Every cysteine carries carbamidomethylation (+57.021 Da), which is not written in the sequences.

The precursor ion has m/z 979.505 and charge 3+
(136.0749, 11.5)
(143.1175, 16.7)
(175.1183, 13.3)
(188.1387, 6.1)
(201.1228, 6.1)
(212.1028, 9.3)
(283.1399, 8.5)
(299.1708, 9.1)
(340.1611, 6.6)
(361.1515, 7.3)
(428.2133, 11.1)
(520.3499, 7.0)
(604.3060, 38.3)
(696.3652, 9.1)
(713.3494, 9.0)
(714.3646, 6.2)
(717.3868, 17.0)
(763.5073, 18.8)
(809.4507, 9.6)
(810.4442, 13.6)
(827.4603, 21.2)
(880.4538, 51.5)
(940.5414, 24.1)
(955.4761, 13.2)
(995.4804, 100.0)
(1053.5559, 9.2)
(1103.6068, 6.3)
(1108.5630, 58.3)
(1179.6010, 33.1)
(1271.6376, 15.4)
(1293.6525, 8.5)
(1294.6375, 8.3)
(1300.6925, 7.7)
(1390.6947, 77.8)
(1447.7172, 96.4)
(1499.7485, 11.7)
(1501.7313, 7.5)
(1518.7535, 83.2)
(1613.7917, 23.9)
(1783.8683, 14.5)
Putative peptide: LGANSLLSAIYGGTVAGPNAIDYISNIDR picked at isotope +1
Reliability: highly likely, 90%
Molecular formula: C129H207N35O43 | Cleavages seen: 14 of 28 | Measured neutral mass: 2935.493 Da (M+1 peak) | Order taken from the database: L1-A9, G12-V15, S25-D28
Fragment annotation:
- y1, 175.12
- y5, 604.31
- y6, 717.39
- y7, 880.45
- y8, 995.48
- y9, 1108.56
- y10, 1179.60
- y11, 1293.65
- y12, 1390.69
- y13, 1447.72
- y14, 1518.75
- b9, 827.46
- b10, 940.54
- b11, 1103.61
- y14-NH3, 1501.73
- b9-H2O, 809.45
- b9-NH3, 810.44
- b14-H2O, 1300.69
- a2, 143.12
- int(SL), 201.12
- int(PN), 212.10
- int(PNA), 283.14
- int(NAI), 299.17
- int(AGPN), 340.16
- imm Y, 136.07

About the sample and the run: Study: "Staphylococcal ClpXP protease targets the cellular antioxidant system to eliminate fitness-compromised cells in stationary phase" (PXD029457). The sample was obtained from Staphylococcus aureus. Enzyme: trypsin. Recorded on Orbitrap Fusion Lumos.